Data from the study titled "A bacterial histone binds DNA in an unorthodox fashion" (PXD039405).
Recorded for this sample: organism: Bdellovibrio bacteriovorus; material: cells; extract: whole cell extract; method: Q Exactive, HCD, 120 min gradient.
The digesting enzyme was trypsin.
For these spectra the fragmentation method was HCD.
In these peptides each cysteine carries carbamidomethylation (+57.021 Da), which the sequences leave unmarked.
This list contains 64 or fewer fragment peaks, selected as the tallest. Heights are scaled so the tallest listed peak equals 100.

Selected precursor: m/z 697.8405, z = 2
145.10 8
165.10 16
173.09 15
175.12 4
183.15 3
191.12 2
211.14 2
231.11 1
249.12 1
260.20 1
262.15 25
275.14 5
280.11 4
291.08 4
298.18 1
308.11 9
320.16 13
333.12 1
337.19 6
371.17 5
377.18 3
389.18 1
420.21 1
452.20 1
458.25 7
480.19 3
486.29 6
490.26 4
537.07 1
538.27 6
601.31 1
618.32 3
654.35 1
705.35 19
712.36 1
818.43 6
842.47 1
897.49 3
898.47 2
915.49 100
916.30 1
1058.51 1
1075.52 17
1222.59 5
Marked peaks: y1 +R = 175.12, y2 +S = 262.15, y3 +D = 377.18, y4 +I = 490.26, y5 +Q = 618.32, y6 +S = 705.35, y7 +I = 818.43, y8 +P = 915.49, y8++ = 458.25, y9 +C = 1075.52, y9++ = 538.27, y10 +F = 1222.59, b2 +TA = 173.09, b3 +F = 320.16, b4 +C = 480.19, y8-NH3 = 898.47, a2 = 145.10, a4 = 452.20, internal-PI-CO = 183.15, internal-PI = 211.14, internal-FC-CO = 280.11, internal-PIS = 298.18, internal-FC = 308.11, internal-CPI = 371.17, internal-PISQID = 654.35
Top hit: TAFCPISQIDSR, probability 99%
Elemental formula: C59H95N17O20S
Precursor error: +0.3 ppm
Bonds covered: 10 of 11
Source protein: 30S ribosomal protein S1 (B9G79_12765, A0A1Z3NA98)
Protein positions: 142-153
Species: Bdellovibrio bacteriovorus
Residues the ladder does not order: T1-A2